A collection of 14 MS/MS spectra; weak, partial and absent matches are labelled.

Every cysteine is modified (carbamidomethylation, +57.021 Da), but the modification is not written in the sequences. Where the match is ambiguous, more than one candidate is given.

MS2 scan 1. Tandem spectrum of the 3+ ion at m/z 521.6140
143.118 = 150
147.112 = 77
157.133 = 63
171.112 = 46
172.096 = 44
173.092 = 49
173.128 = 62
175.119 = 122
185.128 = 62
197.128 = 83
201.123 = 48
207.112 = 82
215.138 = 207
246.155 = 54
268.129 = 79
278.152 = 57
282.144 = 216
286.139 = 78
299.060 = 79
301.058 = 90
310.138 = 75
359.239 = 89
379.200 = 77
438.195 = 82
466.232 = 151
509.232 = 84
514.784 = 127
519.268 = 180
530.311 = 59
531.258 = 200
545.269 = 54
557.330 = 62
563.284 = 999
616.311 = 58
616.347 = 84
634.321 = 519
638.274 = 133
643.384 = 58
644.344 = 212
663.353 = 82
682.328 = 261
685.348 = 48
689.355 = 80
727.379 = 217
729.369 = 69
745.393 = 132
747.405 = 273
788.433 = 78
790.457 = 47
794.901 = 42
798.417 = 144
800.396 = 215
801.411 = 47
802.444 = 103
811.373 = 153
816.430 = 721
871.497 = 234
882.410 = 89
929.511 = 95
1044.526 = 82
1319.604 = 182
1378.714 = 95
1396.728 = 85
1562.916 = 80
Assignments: 563.28 (y_5) | 816.43 (b_7) | 634.32 (y_6) | 747.41 (y_7) | 727.38 (b_6-H2O) | 282.14 (y_5^2) | 644.34 (b_5) | 215.14 (internal IT) | 531.26 (b_4) | 466.23 (y_4) | 798.42 (b_7-H2O) | 745.39 (b_6) | 929.51 (b_8) | 616.35 (a_5) | 197.13 (internal IT-H2O) | 268.13 (internal PST-H2O) | 788.43 (a_7) | 286.14 (internal PST) | 379.20 (y_3) | 147.11 (y_1) | 157.13 (internal AL-CO) | 185.13 (internal AL) | 616.31 (y_6-H2O) | 278.15 (y_2) | 545.27 (y_5-H2O) | 173.09 (internal TA) | 801.41 (y_8-NH3)
Best hit: MQK[+14.0157]EITALAPSTMK - fair; else MQKE[+14.0157]ITALAPSTMK - speculative

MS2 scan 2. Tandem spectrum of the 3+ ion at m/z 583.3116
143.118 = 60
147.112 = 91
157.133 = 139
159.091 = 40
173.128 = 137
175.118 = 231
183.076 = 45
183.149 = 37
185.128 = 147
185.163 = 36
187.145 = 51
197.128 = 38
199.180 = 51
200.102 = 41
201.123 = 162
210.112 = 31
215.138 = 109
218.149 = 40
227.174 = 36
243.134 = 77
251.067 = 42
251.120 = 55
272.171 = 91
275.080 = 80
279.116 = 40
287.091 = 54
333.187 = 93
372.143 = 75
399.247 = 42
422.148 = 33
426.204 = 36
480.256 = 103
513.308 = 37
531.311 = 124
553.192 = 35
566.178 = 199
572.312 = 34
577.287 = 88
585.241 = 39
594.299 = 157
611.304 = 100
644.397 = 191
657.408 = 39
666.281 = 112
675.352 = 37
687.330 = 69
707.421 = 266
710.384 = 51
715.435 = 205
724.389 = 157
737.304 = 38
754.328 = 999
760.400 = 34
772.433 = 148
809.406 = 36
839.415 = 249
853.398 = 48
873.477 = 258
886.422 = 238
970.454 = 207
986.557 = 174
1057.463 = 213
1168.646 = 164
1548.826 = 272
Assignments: nothing assigned
Best hit: unidentified

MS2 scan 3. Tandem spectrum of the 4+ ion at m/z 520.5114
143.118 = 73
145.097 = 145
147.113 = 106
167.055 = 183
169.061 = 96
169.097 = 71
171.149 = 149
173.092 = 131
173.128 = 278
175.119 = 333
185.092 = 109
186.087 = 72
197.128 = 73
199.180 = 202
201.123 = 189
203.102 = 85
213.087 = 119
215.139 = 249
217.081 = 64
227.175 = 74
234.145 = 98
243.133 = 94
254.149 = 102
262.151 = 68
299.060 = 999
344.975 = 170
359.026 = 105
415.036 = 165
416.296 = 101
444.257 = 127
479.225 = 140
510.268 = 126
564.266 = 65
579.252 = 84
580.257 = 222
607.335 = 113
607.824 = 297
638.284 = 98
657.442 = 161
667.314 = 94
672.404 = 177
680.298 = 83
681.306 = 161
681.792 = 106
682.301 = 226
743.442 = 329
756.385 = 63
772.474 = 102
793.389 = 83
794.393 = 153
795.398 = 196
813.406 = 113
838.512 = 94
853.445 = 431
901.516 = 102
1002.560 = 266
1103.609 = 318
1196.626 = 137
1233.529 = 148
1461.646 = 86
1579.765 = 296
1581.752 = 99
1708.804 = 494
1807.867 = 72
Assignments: 1708.80 (y_15) | 1579.77 (y_14) | 795.40 (y_7-H2O) | 145.10 (a_2) | 173.09 (b_2) | 813.41 (y_7) | 147.11 (y_1) | 254.15 (b_3-H2O) | 234.15 (y_2) | 1807.87 (y_16)
Best hit: ATVVESSEK[+14.0157]AYSEAHEISK - speculative; else ATVVESSE[+14.0157]KAYSEAHEISK - speculative; else ATVVE[+14.0157]SSEKAYSEAHEISK - speculative

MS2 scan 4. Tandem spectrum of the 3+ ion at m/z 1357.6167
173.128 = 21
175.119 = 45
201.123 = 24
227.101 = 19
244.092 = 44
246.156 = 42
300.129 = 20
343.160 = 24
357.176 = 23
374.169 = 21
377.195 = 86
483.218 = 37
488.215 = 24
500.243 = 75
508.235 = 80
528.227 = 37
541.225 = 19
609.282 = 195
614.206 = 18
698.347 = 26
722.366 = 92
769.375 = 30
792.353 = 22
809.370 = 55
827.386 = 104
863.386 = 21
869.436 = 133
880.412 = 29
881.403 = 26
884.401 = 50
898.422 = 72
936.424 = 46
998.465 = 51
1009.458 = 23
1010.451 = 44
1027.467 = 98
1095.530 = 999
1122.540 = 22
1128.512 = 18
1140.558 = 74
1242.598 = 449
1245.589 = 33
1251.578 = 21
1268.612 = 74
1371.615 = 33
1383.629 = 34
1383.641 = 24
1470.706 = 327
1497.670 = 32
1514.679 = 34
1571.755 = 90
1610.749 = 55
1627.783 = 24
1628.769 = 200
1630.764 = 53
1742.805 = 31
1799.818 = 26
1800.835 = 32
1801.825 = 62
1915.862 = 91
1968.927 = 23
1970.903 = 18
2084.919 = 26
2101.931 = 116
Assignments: 1095.53 (y_9) | 1242.60 (y_10) | 1470.71 (y_12) | 1628.77 (y_14) | 609.28 (y_5) | 869.44 (y_7) | 2101.93 (y_19) | 827.39 (b_8) | 1027.47 (b_10) | 722.37 (y_6) | 1915.86 (y_17) | 1571.76 (y_13) | 377.20 (y_3) | 508.24 (y_4) | 500.24 (b_5) | 1140.56 (b_11) | 1268.61 (b_12) | 898.42 (b_9) | 1801.83 (y_16 13C) | 1610.75 (b_15-NH3) | 809.37 (b_8-H2O) | 998.47 (y_8) | 175.12 (y_1) | 244.09 (internal QD) | 1010.45 (b_10-NH3) | 246.16 (y_2) | 528.23 (internal PTEAE) | 483.22 (b_5-NH3) | 1514.68 (b_14) | 1497.67 (b_14-NH3) | 1800.84 (y_16) | 880.41 (b_9-H2O) | 2084.92 (b_19) | 881.40 (b_9-NH3) | 698.35 (b_7) | 1383.64 (b_13) | 343.16 (internal NEV) | 488.22 (internal LQDM) | 201.12 (b_2) | 1009.46 (b_10-H2O) | 357.18 (internal LQD) | 1122.54 (b_11-H2O) | 374.17 (internal FPE) | 173.13 (a_2) | 1251.58 (b_12-NH3) | 300.13 (internal GQN) | 227.10 (internal PE)
Best hit: SLGQNPTEAELQDMINEVDADGN[+0.9840]GTIDFPEFLTMMAR - good

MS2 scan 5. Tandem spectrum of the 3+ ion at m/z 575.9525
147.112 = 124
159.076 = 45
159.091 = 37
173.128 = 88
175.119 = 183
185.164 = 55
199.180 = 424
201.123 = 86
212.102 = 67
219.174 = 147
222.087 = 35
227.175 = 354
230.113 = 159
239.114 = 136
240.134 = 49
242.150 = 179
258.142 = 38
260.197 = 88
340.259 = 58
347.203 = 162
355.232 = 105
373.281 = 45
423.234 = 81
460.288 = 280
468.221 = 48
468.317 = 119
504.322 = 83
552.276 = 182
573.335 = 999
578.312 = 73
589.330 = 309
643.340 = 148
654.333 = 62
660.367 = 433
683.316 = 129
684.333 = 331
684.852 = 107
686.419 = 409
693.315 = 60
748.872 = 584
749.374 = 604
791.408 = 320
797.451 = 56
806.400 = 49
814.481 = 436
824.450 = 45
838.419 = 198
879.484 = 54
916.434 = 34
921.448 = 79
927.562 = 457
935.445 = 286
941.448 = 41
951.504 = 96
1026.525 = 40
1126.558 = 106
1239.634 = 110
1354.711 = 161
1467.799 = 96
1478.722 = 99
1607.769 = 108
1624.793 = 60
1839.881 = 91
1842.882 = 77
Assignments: nothing assigned
Best hit: unknown

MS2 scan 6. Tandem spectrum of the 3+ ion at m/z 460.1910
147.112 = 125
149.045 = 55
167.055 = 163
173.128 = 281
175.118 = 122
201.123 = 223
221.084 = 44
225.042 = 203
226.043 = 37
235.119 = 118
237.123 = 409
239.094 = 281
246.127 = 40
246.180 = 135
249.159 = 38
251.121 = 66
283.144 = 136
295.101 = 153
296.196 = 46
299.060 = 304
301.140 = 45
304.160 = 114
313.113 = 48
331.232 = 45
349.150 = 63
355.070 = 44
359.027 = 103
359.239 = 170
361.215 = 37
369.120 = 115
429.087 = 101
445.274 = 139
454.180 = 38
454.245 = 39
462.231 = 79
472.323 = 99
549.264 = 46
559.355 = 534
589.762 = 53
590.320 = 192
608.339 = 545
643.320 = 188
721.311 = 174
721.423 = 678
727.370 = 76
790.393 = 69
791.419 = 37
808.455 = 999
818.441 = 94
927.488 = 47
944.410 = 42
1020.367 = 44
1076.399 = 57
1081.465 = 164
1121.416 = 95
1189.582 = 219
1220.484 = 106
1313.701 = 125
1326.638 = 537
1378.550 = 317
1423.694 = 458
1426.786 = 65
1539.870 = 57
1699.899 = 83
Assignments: 1378.55 (p) | 175.12 (y_1) | 304.16 (y_2) | 1220.48 (y_10) | 1121.42 (y_9) | 1020.37 (y_8)
Best hit: GTVTDFPGFDER + a calcium ion in place of two protons (+37.947 Da) (site open) - tentative

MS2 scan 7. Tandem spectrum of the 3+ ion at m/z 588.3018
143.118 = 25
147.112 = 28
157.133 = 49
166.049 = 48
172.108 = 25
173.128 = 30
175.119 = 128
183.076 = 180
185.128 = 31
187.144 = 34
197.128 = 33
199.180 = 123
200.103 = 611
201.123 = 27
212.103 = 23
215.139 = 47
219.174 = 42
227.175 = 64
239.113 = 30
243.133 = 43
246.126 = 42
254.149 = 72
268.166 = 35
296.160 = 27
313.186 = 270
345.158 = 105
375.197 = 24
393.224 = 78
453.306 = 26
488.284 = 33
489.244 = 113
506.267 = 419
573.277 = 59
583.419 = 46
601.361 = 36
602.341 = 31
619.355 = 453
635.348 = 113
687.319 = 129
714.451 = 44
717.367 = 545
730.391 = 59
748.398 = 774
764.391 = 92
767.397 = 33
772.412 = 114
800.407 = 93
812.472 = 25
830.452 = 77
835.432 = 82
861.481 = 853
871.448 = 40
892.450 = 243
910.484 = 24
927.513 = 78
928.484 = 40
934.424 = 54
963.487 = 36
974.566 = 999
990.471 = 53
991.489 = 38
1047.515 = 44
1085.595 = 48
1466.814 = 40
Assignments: 892.45 (y_8) | 687.32 (b_6) | 175.12 (y_1) | 772.41 (a_7) | 635.35 (y_5) | 800.41 (b_7) | 764.39 (y_6) | 835.43 (y_7) | 393.22 (y_3) | 573.28 (b_5) | 871.45 (b_8) | 963.49 (y_9)
Best hit: MAVRN[+0.9840]NLAGAEELFAR - good; else MAVRNN[+0.9840]LAGAEELFAR - speculative

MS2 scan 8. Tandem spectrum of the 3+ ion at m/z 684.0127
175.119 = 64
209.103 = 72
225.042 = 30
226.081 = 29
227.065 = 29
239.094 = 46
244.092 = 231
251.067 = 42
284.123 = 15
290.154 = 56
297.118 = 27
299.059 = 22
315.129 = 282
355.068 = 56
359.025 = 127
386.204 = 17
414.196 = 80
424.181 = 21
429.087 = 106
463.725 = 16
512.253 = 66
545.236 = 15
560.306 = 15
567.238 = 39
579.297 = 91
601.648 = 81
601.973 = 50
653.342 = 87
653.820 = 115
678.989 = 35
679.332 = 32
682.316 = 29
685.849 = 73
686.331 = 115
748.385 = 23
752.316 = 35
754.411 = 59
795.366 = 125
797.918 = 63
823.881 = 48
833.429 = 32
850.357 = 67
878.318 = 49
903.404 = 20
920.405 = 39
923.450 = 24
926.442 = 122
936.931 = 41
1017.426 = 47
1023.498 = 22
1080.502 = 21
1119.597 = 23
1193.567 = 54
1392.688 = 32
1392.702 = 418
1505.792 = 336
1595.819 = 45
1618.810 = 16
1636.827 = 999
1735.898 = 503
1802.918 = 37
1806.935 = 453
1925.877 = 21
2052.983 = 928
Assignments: 1636.83 (y_16) | 1735.90 (y_17) | 1806.94 (y_18) | 1392.70 (y_14) | 1505.79 (y_15) | 315.13 (b_3) | 244.09 (b_2) | 653.34 (y_13^2) | 414.20 (b_4) | 175.12 (y_1) | 823.88 (b_17^2) | 227.07 (b_2-NH3) | 226.08 (b_2-H2O) | 297.12 (b_3-H2O) | 1119.60 (y_11) | 386.20 (a_4) | 1618.81 (y_16-H2O) | 545.24 (b_5) | 560.31 (y_11^2)
Best hit: DQAVMISGESGAGK[+14.0157]TEATKR - speculative; else DQAVMISGESGAGKTEATK[+14.0157]R - speculative

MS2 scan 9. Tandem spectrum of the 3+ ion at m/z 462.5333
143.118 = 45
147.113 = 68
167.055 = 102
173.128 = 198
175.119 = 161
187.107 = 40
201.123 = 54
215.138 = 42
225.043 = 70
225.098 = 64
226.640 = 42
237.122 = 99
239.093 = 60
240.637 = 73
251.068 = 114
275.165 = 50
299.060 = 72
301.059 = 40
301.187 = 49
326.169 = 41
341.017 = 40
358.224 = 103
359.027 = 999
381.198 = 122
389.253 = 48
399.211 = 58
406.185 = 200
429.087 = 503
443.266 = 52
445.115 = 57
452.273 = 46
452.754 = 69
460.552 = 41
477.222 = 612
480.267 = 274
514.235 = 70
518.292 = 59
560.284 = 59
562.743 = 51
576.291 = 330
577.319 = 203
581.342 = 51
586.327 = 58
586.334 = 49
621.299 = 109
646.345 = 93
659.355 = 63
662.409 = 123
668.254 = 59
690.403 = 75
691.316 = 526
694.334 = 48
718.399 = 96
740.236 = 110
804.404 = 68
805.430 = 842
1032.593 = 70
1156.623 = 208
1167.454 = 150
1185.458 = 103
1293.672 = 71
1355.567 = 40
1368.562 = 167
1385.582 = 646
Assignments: 1385.58 (p) | 173.13 (a_2) | 175.12 (y_1) | 1167.45 (y_9-H2O) | 381.20 (y_6^2) | 740.24 (b_6) | 1185.46 (y_9) | 646.35 (y_5) | 518.29 (y_4) | 201.12 (b_2) | 389.25 (y_3)
Best hit: SLEEQDQETLR, carrying a calcium ion in place of two protons (+37.947 Da) at an undetermined site - tentative

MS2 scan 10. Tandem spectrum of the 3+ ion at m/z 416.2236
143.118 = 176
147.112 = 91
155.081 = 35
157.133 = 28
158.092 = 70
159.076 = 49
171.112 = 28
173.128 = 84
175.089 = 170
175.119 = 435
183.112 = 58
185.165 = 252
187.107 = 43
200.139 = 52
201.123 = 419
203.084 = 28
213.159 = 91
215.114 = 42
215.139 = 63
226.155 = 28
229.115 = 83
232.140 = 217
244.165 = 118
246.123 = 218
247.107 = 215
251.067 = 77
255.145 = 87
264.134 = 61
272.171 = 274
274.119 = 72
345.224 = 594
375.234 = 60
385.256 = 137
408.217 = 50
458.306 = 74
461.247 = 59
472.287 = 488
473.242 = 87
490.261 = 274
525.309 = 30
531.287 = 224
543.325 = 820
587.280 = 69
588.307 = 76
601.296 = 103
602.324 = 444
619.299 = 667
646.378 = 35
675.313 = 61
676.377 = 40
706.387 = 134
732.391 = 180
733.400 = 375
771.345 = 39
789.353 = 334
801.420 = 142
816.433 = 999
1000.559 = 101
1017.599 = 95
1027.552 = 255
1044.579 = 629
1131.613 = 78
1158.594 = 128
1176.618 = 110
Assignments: 1044.58 (y_9) | 345.22 (y_3) | 175.12 (y_1) | 789.35 (b_7) | 1027.55 (y_9-NH3) | 232.14 (y_2) | 175.09 (a_2) | 801.42 (y_7) | 1158.59 (y_10-NH3) | 588.31 (y_10^2) | 458.31 (y_4) | 158.09 (y_1-NH3) | 675.31 (b_6) | 215.11 (y_2-NH3) | 771.35 (b_7-H2O) | 203.08 (b_2)
Best hit: AMTK[+14.0157]DNNLLGR - good

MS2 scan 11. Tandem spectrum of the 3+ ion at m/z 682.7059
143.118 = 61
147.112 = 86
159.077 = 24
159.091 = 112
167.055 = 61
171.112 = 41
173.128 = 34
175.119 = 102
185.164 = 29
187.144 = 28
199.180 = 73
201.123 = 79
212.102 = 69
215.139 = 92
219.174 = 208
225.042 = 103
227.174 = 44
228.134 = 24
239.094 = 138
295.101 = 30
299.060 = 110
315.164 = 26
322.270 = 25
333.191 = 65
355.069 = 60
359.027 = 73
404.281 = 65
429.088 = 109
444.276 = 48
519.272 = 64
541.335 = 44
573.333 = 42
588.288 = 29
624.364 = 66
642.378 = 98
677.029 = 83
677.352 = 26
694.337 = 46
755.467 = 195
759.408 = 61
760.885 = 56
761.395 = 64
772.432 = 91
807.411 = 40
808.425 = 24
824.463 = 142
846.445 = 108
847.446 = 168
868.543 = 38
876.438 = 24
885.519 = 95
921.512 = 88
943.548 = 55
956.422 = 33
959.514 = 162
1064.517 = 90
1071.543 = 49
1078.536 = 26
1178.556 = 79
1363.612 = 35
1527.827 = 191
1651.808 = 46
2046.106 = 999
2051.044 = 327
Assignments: nothing assigned
Best hit: not identified

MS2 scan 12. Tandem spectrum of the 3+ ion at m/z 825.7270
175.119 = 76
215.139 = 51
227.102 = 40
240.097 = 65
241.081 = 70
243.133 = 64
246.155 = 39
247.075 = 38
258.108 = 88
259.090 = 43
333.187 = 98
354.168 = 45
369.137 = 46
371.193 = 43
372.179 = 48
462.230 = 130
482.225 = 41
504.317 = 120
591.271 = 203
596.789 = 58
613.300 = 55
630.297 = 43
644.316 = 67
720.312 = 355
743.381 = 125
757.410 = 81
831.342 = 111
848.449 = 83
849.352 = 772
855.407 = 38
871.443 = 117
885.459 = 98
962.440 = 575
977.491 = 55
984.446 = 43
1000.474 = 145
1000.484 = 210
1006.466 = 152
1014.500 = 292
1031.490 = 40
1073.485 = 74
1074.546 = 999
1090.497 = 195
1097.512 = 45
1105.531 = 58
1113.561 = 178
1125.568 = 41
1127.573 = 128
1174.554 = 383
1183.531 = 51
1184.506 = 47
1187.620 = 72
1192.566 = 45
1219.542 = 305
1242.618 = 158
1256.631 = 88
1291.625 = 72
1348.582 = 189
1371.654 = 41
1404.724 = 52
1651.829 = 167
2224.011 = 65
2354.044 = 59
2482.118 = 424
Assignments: 849.35 (y_7) | 962.44 (y_8) | 720.31 (y_6) | 1219.54 (y_10) | 1014.50 (b_8) | 591.27 (y_5) | 1090.50 (y_9) | 1348.58 (y_11) | 462.23 (y_4) | 831.34 (y_7-H2O) | 333.19 (y_3) | 885.46 (b_7) | 258.11 (internal QE) | 1256.63 (b_10) | 175.12 (y_1) | 241.08 (internal EE-H2O) | 644.32 (b_5) | 240.10 (internal QE-H2O) | 243.13 (internal EL) | 215.14 (internal EL-CO) | 259.09 (internal EE) | 371.19 (internal IQE) | 246.16 (y_2)
Best hit: K[+14.0157]MQQNIQELEEQLEEEESAR - tentative; else KMQQNIQE[+14.0157]LEEQLEEEESAR - speculative

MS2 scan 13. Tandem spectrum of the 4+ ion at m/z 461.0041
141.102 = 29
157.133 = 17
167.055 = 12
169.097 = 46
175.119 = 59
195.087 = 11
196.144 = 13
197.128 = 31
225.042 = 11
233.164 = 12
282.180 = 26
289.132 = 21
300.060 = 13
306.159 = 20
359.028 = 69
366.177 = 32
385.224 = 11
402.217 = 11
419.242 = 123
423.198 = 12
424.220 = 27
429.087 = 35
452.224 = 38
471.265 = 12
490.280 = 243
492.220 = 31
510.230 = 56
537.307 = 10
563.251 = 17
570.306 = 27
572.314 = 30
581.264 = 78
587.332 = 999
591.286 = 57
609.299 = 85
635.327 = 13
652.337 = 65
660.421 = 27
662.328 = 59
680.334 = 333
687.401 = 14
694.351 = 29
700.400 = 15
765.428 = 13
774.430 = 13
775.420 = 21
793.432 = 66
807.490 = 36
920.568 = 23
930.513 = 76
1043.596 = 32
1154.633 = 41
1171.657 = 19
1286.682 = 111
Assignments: 1286.68 (y_10) | 930.51 (y_7) | 175.12 (y_1) | 1154.63 (y_9-NH3) | 1043.60 (y_8) | 572.31 (b_10-H2O^2) | 424.22 (b_4-H2O) | 1171.66 (y_9) | 635.33 (y_10-NH3^2) | 537.31 (b_5-H2O)
Best hit: QLEAIDQLHLEYAK[+14.0157]R - speculative; else QLEAIDQLHLE[+14.0157]YAKR - speculative

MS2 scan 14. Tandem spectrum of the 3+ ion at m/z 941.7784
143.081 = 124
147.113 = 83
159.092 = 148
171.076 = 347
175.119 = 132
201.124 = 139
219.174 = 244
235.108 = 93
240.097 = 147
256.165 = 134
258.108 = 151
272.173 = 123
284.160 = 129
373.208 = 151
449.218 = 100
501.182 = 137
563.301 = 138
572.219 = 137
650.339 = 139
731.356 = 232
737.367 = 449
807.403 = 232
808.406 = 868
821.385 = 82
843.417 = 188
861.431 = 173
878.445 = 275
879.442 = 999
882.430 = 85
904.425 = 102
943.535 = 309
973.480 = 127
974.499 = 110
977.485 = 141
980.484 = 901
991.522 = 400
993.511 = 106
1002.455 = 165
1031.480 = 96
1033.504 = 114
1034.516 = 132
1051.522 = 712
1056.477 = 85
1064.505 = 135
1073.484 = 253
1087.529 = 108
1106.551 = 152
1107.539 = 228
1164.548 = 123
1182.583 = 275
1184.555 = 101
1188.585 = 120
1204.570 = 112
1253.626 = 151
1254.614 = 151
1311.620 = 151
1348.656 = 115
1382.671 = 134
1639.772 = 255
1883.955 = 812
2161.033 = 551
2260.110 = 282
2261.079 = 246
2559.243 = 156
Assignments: 879.44 (y_9) | 980.48 (y_10) | 808.41 (y_8) | 1051.52 (y_11) | 737.37 (y_7) | 991.52 (b_8) | 878.45 (b_7) | 807.40 (b_6) | 861.43 (b_7-NH3) | 1106.55 (b_9) | 1253.63 (b_10) | 201.12 (internal SL) | 650.34 (y_6) | 563.30 (y_5) | 1382.67 (b_11) | 1034.52 (y_11-NH3) | 143.08 (internal AA) | 1033.50 (y_11-H2O) | 974.50 (b_8-NH3) | 147.11 (y_1)
Best hit: EK[+14.0157]LCYVALDFENEM[+15.9949]ATAASSSSLEK - fair; else E[+14.0157]KLCYVALDFENEM[+15.9949]ATAASSSSLEK - speculative

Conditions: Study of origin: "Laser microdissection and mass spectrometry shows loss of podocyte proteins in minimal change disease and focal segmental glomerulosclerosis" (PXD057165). The analysed material came from Homo sapiens. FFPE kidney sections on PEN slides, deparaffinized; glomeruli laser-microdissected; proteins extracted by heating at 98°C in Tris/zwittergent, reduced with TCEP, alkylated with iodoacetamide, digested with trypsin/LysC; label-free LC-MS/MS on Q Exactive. Proteolytic enzyme: trypsin. The instrument in this experiment was Q Exactive.